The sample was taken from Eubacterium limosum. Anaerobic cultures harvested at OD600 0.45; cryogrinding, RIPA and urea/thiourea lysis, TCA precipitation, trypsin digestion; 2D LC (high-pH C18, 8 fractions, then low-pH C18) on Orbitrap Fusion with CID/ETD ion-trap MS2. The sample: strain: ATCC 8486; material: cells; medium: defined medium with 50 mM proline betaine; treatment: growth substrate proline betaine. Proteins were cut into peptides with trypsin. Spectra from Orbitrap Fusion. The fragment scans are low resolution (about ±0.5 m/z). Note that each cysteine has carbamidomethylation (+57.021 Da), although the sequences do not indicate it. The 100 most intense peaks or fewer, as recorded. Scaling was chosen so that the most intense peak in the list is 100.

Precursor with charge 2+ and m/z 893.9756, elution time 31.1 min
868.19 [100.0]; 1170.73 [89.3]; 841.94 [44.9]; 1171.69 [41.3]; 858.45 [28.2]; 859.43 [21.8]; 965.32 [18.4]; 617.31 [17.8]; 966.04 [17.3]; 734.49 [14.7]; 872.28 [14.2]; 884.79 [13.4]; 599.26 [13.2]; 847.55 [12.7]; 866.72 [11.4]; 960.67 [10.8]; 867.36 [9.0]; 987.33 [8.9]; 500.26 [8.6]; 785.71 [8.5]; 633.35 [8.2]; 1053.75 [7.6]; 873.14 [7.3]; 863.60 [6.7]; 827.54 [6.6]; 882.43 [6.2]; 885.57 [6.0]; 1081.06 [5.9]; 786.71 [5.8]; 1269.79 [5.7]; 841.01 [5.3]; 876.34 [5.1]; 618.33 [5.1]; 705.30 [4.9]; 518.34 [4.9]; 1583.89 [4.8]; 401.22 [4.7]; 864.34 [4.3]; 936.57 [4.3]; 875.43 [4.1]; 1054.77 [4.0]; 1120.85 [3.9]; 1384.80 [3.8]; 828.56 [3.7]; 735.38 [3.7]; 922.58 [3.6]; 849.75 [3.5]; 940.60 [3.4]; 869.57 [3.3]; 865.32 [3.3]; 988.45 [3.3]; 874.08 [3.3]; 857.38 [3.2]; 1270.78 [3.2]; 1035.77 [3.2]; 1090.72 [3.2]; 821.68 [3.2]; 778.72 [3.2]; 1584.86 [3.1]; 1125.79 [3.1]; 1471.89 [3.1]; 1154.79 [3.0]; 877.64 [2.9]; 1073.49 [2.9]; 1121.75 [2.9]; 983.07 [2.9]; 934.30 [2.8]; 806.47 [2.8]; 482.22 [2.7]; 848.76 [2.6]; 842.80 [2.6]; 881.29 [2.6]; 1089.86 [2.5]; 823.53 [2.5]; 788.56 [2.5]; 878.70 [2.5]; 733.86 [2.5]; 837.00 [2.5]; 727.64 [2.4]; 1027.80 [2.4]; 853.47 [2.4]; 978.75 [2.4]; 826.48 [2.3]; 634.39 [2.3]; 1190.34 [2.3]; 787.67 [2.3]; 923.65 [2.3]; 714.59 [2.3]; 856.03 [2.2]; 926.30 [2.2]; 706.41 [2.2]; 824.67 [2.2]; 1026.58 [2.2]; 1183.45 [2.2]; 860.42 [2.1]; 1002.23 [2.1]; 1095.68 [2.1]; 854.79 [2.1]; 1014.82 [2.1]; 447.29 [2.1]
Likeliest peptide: VSESDVPILLTGESGVGK
Assignment confidence: 0.99
Calculated mass: 1785.9360 Da
Mass error: +0.4 ppm
Backbone bonds with an ion: 9 of 17
Measured neutral mass: 1785.937 Da
Assigned peaks:
y5+	447.29
y7+ +GE	633.35
y8+ +T	734.49
y9+ +L	847.55
y10+ +L	960.67
y12+ +PI	1170.73
y13+ +V	1269.79
y14+ +D	1384.80
y15+ +S	1471.89
b5+	518.34
b6+ +V	617.31
b8+ +PI	827.54
b9+ +L	940.60
b10+ +L	1053.75
b11+ +T	1154.79
b5-H2O+	500.26
b6-H2O+	599.26
b9-H2O+	922.58
b10-H2O+	1035.77
parent-H2O++	884.79
b6+ isotope	618.33
y7+ isotope	634.39
y8+ isotope	735.38
b8+ isotope	828.56
b9-H2O+ isotope	923.65
b10+ isotope	1054.77
y12+ isotope	1171.69
y13+ isotope	1270.78